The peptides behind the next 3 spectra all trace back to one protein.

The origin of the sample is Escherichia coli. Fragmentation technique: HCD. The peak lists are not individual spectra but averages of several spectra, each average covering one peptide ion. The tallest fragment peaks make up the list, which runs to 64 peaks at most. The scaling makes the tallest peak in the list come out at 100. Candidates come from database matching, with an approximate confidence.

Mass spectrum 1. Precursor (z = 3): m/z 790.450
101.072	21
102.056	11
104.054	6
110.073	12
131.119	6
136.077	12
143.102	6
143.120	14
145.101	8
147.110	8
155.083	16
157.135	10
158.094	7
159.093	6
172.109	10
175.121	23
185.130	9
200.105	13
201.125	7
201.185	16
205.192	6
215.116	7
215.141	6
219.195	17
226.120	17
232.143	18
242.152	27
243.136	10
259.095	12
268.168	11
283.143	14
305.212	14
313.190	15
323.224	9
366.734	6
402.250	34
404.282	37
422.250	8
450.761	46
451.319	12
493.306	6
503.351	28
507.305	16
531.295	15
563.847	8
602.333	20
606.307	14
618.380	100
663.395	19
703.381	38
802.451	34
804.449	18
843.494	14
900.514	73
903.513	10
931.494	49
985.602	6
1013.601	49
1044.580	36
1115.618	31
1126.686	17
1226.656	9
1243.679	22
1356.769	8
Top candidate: [+304.2054]-VVDPQGIIQAIEVTAEGIGR
Est. probability: 99%
Labelled peaks: 618.38 (b3); 900.51 (b6); 1013.60 (b7); 931.49 (y9); 703.38 (y7); 404.28 (b1); 1044.58 (y10); 402.25 (y4); 802.45 (y8); 1115.62 (y11); 503.35 (b2); 242.15 (int(IQ)); 175.12 (y1); 1243.68 (y12); 101.07 (imm(Q)); 602.33 (y6); 232.14 (y2); 226.12 (int(PQ)); 1126.69 (b8); 313.19 (int(IQA)); 531.30 (y5); 843.49 (b5); 283.14 (int(PQG)); 305.21 (whole tag); 200.11 (int(QA)); 102.06 (imm(E)); 243.14 (int(IE)); 172.11 (int(QA-CO)); 157.14 (int(AI-CO)); 185.13 (int(AI)); 1226.66 (y12-NH3); 1356.77 (y13); 215.12 (y2-NH3); 158.09 (y1-NH3); 201.13 (int(VT)); 985.60 (a7); 215.14 (int(IE-CO))

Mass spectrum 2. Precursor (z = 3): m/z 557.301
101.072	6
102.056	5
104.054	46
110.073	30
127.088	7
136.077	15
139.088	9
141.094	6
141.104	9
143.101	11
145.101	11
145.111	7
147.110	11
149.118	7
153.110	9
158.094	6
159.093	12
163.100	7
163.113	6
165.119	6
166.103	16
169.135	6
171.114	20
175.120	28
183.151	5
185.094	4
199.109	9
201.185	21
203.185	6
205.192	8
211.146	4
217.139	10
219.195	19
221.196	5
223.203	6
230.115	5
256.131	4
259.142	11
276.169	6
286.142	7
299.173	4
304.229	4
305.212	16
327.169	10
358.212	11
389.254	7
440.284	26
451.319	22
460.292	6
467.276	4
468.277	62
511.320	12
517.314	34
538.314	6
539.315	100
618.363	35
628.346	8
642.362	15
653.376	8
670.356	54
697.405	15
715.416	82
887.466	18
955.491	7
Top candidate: [+304.2054]-YAMIGDPTGALTR
Est. probability: 99%
Labelled peaks: 539.32 (b2); 715.42 (y7); 468.28 (b1); 670.36 (b3); 104.05 (imm(M)); 618.36 (y6); 517.31 (y5); 175.12 (y1); 440.28 (a1); 171.11 (int(IG)); 887.47 (y9); 305.21 (whole tag); 697.41 (y7-H2O); 136.08 (imm(Y)); 642.36 (a3); 511.32 (a2); 358.21 (y7++); 259.14 (y2-NH3); 327.17 (int(PTGA)); 199.11 (int(PT)); 286.14 (int(IGD)); 389.25 (y3); 955.49 (b6); 158.09 (y1-NH3); 460.29 (y4); 276.17 (y2); 230.12 (int(TGA)); 256.13 (int(PTG))

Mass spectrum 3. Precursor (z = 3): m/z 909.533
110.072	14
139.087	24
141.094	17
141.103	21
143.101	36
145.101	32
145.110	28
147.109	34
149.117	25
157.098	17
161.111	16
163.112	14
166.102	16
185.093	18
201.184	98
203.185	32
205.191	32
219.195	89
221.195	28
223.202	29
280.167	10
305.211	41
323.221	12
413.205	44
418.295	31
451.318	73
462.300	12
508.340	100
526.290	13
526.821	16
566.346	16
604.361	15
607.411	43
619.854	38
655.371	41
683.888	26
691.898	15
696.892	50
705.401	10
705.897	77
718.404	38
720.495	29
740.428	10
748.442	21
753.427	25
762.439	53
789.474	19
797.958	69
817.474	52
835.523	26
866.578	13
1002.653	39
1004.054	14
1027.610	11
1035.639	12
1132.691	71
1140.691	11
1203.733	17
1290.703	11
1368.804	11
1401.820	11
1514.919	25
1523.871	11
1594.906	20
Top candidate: [+304.2054]-WK[+304.2054]EGEATLAPSLDLVGK[+304.2054]
Est. probability: 99%
Labelled peaks: 508.34 (y2); 705.90 (b7++); 451.32 (y1); 1132.69 (y8); 797.96 (b9++); 762.44 (b8++); 696.89 (b7-H2O++); 413.21 (int(PSLD)); 607.41 (y3); 655.37 (b6++); 305.21 (whole tag); 619.85 (b5++); 720.50 (y4); 835.52 (y5); 753.43 (b8-H2O++); 1594.91 (b9); 185.09 (int(PS)); 1203.73 (y9); 157.10 (int(VG)); 526.82 (b3++); 1004.05 (b13++); 526.29 (int(PSLDL)); 462.30 (b2++); 1035.64 (y7); 1523.87 (b8)

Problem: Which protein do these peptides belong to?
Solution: Alkyl hydroperoxide reductase C (ahpC, P0AE08).

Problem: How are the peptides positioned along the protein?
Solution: YAMIGDPTGALTR (94-106), VVDPQGIIQAIEVTAEGIGR (124-143), WKEGEATLAPSLDLVGK (170-186).

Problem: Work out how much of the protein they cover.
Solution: Residues covered: 50; residues in the protein: 187; coverage: 27%.